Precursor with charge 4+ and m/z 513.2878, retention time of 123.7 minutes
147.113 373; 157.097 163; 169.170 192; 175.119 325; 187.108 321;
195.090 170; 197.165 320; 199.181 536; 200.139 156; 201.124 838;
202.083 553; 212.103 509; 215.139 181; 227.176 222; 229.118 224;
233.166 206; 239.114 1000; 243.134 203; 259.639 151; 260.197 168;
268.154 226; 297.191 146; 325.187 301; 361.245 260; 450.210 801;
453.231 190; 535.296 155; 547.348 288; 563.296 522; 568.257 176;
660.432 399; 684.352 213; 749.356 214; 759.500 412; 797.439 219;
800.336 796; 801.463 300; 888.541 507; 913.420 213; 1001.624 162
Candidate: THPNIEGVSNLEVIK[Carboxymethyl]TLK
Confidence: 0.75
Measured neutral mass: 2049.122 Da
Peak annotations: 147.113 = y1, 239.114 = b2, 260.197 = y2, 325.187 = int. PNI, 361.245 = y3, 450.210 = b4, 535.296 = a5, 547.348 = y4, 563.296 = b5, 660.432 = y5, 749.356 = b7, 759.500 = y6, 888.541 = y7, 1001.624 = y8

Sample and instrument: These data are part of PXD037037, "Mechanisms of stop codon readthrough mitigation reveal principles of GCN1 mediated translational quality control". The study's record names Caenorhabditis elegans and Homo sapiens. The proteins were cleaved with trypsin. Instrument and fragmentation method: Q Exactive HF, HCD.